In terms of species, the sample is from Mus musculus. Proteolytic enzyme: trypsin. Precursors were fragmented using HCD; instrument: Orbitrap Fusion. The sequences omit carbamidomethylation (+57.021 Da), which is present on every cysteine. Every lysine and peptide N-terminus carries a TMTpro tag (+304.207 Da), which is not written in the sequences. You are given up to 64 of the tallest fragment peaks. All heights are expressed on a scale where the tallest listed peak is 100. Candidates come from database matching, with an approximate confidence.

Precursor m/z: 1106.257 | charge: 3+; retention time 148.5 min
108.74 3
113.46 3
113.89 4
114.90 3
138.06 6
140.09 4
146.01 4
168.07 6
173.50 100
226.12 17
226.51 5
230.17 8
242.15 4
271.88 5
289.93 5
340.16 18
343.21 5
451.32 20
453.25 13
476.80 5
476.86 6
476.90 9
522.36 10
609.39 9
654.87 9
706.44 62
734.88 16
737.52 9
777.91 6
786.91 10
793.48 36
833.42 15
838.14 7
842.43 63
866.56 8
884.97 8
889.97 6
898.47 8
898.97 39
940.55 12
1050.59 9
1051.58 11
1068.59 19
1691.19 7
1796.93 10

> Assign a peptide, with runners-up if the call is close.
KENCPACSQLPQNIQFSPSAK (confidence 0.99)

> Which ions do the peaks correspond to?
y1: 451.32
y2: 522.36
y3: 609.39
y4: 706.44
y5: 793.48
y6: 940.55
b1: 737.52
b2: 866.56
b6 2+: 654.87
b7 2+: 734.88
b9 2+: 842.43
b10: 1796.93
b10 2+: 898.97
y7-H2O: 1050.59
y7-NH3: 1051.58
b9-H2O 2+: 833.42
b10-H2O 2+: 889.97
PQ internal: 226.12
QL internal: 242.15
PQN internal: 340.16
LPQN internal: 453.25